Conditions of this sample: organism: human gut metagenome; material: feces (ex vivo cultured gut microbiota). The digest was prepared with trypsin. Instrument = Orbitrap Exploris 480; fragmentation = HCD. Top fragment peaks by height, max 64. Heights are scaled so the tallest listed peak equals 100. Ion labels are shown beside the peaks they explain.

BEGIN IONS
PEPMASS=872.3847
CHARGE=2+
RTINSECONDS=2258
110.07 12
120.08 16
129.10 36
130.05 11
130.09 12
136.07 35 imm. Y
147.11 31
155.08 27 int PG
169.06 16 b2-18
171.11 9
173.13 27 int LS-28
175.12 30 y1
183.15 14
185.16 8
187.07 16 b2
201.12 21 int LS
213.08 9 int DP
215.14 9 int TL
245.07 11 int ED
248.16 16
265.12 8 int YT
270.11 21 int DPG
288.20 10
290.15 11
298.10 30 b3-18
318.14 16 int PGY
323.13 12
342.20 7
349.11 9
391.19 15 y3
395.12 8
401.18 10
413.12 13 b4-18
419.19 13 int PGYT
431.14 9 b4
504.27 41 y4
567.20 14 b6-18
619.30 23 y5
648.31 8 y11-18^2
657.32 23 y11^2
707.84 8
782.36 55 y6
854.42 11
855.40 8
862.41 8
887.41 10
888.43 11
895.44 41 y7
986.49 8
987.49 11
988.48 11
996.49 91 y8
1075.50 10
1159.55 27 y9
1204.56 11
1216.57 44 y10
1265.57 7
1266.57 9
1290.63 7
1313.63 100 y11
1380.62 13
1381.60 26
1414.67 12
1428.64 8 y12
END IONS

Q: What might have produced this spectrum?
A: {"EGEDPGYTLYDLSER": "99%"}

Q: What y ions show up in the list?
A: y1, y3, y4, y5, y6, y7, y8, y9, y10, y11 and y12.

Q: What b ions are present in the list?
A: b2 and b4.